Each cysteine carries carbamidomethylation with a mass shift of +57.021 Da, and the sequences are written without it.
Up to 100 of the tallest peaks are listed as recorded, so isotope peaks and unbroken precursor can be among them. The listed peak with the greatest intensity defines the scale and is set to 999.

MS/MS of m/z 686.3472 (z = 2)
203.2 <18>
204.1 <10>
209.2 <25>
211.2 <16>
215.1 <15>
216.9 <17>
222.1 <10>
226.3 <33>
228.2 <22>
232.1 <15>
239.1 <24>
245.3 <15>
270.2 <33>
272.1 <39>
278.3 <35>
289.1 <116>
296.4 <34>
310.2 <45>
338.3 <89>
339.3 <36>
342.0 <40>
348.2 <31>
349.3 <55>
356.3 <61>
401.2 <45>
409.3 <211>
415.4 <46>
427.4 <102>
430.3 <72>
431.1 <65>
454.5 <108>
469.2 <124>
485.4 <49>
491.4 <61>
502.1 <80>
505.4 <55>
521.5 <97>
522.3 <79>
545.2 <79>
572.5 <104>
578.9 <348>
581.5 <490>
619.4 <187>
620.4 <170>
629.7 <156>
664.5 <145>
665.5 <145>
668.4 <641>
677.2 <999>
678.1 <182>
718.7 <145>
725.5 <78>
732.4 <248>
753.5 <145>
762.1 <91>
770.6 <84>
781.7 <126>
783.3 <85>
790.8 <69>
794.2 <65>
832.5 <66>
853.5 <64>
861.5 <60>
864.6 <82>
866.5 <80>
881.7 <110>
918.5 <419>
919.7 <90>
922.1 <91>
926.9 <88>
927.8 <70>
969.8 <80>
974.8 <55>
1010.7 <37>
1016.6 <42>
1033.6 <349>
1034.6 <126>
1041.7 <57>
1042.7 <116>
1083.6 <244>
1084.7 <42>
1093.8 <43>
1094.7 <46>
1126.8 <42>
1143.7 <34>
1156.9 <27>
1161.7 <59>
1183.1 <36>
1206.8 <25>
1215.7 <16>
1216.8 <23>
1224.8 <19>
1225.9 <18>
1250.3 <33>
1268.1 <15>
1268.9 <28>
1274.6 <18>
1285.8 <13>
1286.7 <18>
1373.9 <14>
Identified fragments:
mz,ion
677.2,precursor-18^2
581.5,y10^2
918.5,y8
1033.6,y9
732.4,y6
1083.6,b10
619.4,y5
753.5,b7
1034.6,y9 isotope
289.1,y2
454.5,b4
572.5,y10-18^2
919.7,y8 isotope
725.5,a7
861.5,y7
1161.7,y10
1084.7,b10 isotope
272.1,y2-17
339.3,b3
Candidates, best first:
* PLKDGEITNDNR (0.99)
Chemical formula: C56H94N18O22 | Mass error: +0.6 ppm | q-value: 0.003 | Observed mass: 1370.680 Da | Termini: one end was not made by the enzyme | Residues whose order the peaks leave open: P1-L2, T8-D10, N11-R12

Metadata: Sample species: Staphylococcus aureus subsp. aureus str. Newman. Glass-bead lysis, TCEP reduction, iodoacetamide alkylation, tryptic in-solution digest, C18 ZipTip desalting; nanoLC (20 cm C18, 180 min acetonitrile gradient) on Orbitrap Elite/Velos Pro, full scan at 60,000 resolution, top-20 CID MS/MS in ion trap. The sample: strain: Newman; material: cells; medium: chemically defined medium without methionine; treatment: methionine addition after methionine deprivation; dose: 10 mM methionine. Digest: trypsin. Low-resolution MS/MS; allow 0.5 m/z on fragment masses.